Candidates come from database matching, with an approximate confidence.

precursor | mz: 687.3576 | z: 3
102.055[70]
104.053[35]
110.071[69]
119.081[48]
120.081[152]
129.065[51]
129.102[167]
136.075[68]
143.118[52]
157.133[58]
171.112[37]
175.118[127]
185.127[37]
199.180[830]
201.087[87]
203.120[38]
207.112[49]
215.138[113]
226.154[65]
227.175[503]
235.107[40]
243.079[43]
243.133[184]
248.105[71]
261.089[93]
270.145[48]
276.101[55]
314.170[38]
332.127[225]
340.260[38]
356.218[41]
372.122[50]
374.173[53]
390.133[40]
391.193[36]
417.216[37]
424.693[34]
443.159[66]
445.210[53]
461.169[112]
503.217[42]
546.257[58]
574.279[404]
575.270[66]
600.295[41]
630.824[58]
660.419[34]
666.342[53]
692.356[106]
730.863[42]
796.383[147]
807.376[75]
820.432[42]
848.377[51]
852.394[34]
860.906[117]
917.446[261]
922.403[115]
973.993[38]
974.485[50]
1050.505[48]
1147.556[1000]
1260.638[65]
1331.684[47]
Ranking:
- LLLEMEAIPKDDSTLSER (prob. 0.99)
PTMs: none
Chemical formula: C88H150N22O32S
Mass error: +0.1 ppm
Share of listed intensity explained: 80%
From protein: Coiled-coil domain-containing protein 146 (CCDC146, Q8IYE0)
Protein's organism: Homo sapiens
Residues the ladder does not order: S13-L15, S16-E17
Identified fragments: 102.055: imm(E), 104.053: imm(M), 157.133: internal AI-CO, 175.118: y1, 185.127: internal AI, 199.180: a2, 201.087: internal EA, 215.138: internal TL, 226.154: internal PK, 227.175: b2, 243.079: internal EM-H2O, 243.133: internal LE, 261.089: internal EM, 314.170: internal EAI, 332.127: internal MEA, 340.260: b3, 356.218: internal LLE, 372.122: internal EME-H2O, 374.173: internal LEM, 390.133: internal EME, 391.193: y3, 445.210: internal MEAI, 461.169: internal EMEA, 503.217: internal LEME, 574.279: y10^2, 630.824: y11^2, 666.342: y12^2, 692.356: y6, 730.863: y13^2, 796.383: y14^2, 807.376: y7, 852.394: y15-NH3^2, 860.906: y15^2, 917.446: y16^2, 922.403: y8, 973.993: y17^2, 1050.505: y9, 1147.556: y10, 1260.638: y11, 1331.684: y12

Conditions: Organism of origin: Homo sapiens. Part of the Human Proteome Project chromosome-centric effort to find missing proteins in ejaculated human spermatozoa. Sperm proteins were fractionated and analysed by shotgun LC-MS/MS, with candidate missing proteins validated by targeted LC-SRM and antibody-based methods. Sample conditions: material: ejaculated spermatozoa. Protein digestion was performed with trypsin. Fragmentation technique: HCD.